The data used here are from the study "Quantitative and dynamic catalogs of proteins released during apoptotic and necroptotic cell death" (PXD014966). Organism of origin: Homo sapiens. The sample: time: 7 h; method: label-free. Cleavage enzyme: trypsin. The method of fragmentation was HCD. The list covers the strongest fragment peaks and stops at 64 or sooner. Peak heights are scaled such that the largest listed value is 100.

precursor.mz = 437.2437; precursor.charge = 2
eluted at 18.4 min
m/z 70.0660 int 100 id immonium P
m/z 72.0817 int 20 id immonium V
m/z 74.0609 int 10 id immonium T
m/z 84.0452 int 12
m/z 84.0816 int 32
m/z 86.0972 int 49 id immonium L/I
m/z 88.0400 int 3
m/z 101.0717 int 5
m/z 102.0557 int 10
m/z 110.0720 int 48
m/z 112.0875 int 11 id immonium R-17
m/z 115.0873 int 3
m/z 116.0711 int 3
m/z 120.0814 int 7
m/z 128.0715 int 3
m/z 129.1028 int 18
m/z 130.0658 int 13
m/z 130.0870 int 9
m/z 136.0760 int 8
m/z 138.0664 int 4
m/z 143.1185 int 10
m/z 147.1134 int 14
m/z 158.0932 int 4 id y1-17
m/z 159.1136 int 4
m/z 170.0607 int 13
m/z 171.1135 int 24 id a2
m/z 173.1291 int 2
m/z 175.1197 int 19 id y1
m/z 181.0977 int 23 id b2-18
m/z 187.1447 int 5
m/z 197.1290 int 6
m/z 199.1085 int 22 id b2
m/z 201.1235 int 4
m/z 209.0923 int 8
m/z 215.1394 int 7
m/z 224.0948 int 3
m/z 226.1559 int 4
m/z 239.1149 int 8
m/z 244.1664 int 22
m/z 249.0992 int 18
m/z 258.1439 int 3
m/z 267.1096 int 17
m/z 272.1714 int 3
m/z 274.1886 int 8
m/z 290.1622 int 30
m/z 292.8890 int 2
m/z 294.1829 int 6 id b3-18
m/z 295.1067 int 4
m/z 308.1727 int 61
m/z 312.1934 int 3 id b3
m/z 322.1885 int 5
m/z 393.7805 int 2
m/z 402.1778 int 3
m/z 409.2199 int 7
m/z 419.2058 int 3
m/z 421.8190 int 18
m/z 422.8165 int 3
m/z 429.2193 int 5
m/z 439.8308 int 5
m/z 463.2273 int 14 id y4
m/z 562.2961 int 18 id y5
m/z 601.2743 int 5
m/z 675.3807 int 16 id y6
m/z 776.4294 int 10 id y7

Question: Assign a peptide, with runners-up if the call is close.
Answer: PTIVSNSR (almost certain, 98%)

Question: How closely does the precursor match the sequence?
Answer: The mass error is +1.4 ppm, as the calculated m/z is 437.2431.

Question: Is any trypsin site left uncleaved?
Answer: There are none.